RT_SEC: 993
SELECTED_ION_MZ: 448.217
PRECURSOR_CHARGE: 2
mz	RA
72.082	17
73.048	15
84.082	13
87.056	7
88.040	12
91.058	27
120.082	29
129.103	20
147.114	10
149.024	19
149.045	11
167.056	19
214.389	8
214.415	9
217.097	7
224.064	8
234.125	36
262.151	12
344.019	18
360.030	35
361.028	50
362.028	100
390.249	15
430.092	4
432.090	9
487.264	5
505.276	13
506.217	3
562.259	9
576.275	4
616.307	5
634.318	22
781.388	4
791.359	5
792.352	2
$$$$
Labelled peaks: 147.114 [y1 +K], 390.249 [y3 +SR], 505.276 [y4 +D], 634.318 [y5 +E], 781.388 [y6 +F], 129.103 [y1-18], 487.264 [y4-18], 616.307 [y5-18], 87.056 [a1], 234.125 [a2], 84.082 [imm(K-17)], 88.040 [imm(D)], 120.082 [imm(F)]
Possible sequences:
1) NFEDSRK	near certain, 99%
Modified residues: none | Chemical formula: C37H58N12O14 | Share of listed intensity explained: 33% | Bond coverage: 5 of 6 | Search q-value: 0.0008 | Protein: Hexokinase (HK, Q02155) | Position in protein: 371-377 | Species: Plasmodium falciparum | Precursor neutral mass: 894.419 Da | Residues whose order the peaks leave open: S5-R6

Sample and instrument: The sample was sourced from Plasmodium falciparum 3D7. Experimental condition: strain: 3D7. Proteolysis: trypsin. Fragmentation was carried out by HCD, with Q Exactive HF-X as the instrument.